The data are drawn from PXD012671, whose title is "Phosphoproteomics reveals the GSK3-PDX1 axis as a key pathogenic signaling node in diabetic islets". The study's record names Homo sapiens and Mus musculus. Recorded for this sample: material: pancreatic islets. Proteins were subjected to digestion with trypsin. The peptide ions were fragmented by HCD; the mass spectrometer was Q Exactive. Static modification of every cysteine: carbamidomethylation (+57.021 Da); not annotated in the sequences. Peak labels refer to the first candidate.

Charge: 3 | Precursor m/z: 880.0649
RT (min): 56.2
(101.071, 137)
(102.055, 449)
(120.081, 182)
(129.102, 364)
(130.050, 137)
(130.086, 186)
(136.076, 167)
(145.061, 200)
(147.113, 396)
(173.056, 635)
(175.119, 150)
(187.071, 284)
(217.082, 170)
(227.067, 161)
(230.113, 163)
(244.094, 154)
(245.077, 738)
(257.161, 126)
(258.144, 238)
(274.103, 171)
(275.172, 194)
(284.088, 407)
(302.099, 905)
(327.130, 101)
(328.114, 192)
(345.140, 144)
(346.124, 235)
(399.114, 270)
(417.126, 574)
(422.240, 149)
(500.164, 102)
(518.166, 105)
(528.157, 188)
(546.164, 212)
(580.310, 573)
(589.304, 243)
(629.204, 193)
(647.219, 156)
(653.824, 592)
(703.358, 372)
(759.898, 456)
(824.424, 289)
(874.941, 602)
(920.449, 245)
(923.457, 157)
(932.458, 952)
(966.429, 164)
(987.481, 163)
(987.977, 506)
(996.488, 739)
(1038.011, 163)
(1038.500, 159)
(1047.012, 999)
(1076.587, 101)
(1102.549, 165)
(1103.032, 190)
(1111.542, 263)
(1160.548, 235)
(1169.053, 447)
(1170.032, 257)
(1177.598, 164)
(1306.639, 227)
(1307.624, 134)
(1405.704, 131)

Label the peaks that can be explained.
y1 +K 147.11 | y2 +Q 275.17 | y3 +F 422.24 | y5 +GT 580.31 | y9 920.45 | y11 +TR 1177.60 | y11²⁺ 589.30 | y12 +E 1306.64 | y12²⁺ 653.82 | y13 +V 1405.70 | y13²⁺ 703.36 | y14²⁺ +L 759.90 | y15²⁺ +E 824.42 | y16²⁺ +T 874.94 | y17²⁺ +D 932.46 | y18²⁺ +Q 996.49 | y19²⁺ +T 1047.01 | y20²⁺ +Q(+0.98) 1111.54 | y21²⁺ +D 1169.05 | b2 +DG 173.06 | b3 +E 302.10 | b4 +D 417.13 | b5 +Q(+0.98) 546.16 | b6 +T 647.22 | y1-H2O 129.10 | y1-NH3 130.09 | y2-H2O 257.16 | y2-NH3 258.14 | y17-H2O²⁺ 923.46 | y18-H2O²⁺ 987.48 | y18-NH3²⁺ 987.98 | y19-H2O²⁺ 1038.01 | y19-NH3²⁺ 1038.50 | b3-H2O 284.09 | b4-H2O 399.11 | b5-H2O 528.16 | b6-H2O 629.20 | a2 145.06 | a3 274.10 | int. GE 187.07 | int. DT 217.08 | int. ED-H2O 227.07 | int. TQ 230.11 | int. QD 244.09 | int. ED 245.08 | int. TQD-H2O 327.13 | int. DQ(+0.98)T-H2O 328.11 | int. TQD 345.14 | int. DQ(+0.98)T 346.12 | Imm-Q 101.07 | Imm-E 102.06 | Imm-F 120.08

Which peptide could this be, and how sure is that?
DGEDQ(+0.98)TQDTELVETRPAGDGTFQK (very strong, 99%)

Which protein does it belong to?
HLA class I histocompatibility antigen, A alpha chain (HLA-A, P04439, Homo sapiens), residues 244 to 267; it is shared, with other genes numbering 2.

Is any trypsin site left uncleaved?
Missed cleavages: none.

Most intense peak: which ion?
The signal at m/z 1047.012 is annotated y19²⁺: the last 19 residues (TQDTELVETRPAGDGTFQK), charge 2+.

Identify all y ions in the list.
y1, y2, y3, y5, y9, y11, y12, y13, y14, y15, y16, y17, y18, y19, y20 and y21.